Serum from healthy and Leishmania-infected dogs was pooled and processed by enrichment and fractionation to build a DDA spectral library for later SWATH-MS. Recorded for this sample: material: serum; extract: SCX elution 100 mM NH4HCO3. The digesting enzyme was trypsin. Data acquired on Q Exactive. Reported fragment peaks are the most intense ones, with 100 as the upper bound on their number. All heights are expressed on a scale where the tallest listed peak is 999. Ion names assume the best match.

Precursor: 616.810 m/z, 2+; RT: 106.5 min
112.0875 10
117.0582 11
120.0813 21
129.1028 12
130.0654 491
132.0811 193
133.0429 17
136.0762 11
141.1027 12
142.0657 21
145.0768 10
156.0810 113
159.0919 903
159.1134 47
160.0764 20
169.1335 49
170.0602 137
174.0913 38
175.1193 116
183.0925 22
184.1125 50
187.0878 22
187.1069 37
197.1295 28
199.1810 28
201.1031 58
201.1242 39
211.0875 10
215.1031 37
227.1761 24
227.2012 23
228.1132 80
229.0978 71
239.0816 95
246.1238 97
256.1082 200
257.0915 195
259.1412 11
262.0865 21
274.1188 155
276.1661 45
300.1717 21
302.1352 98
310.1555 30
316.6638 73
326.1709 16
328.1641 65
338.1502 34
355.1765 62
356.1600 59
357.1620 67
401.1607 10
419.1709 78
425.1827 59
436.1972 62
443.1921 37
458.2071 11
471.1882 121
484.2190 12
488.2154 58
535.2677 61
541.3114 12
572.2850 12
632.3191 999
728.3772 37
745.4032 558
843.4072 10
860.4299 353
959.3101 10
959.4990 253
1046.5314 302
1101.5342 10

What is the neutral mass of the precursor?
It comes to 1231.605 Da, via (m/z − 1.00728) × 2.

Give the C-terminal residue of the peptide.
Residue: arginine (R).

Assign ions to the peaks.
y1 +R: 175.1193
y2 +T: 276.1661
y3 +C(cam): 436.1972
y4 +V: 535.2677
y5 +P: 632.3191
y5++: 316.6638
y6 +L: 745.4032
y7 +D: 860.4299
y8 +V: 959.4990
y9 +S: 1046.5314
b2 +WS: 274.1188
b4 +VD: 488.2154
y2-NH3: 259.1412
y3-NH3: 419.1709
y6-NH3: 728.3772
y7-NH3: 843.4072
b2-H2O: 256.1082
b3-H2O: 355.1765
a2: 246.1238
int. SV-CO: 159.1134
int. PV-CO: 169.1335
int. SV: 187.1069
int. PV: 197.1295
int. VD: 215.1031
int. C(cam)T: 262.0865
int. SVD: 302.1352
int. DLP: 326.1709
int. PVC(cam): 357.1620
int. PVC(cam)T: 458.2071
Imm-R-NH3: 112.0875
Imm-C(cam): 133.0429
Imm-W: 159.0919

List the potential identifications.
WSVDLPVC(cam)TR (0.99)

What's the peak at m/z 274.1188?
m/z 274.1188 corresponds to b2, i.e. the first 2 residues (WS), charge 1+.

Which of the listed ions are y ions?
y1, y2, y3, y4, y5, y6, y7, y8 and y9.

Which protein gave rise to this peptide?
Beta-2-glycoprotein 1 (APOH, P33703), residues 130 to 139.

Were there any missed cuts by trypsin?
The peptide contains none.